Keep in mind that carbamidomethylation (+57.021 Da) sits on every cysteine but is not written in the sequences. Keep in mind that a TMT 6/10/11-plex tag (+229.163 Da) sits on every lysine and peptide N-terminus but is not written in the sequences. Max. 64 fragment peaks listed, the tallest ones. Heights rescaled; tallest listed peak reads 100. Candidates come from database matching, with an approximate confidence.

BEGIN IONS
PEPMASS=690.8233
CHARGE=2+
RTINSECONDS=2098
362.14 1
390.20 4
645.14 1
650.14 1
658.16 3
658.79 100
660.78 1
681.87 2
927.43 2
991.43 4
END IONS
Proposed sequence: CPANQCVM[+15.9949]R - low
Observed mass: 1379.632 Da
Fragment ions:
362.14,a(1)
390.20,b(1)
681.87,precursor-H2O++
991.43,y(8)

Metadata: The sample material stems from Paratrimastix pyriformis. Experimental condition: material: cells; tmt channels: differential centrifugation subcellular fractions (LOPIT). Digestion protease: trypsin. The instrument was Orbitrap Fusion, and the fragmentation method was CID. Fragment tolerance: 0.5 m/z.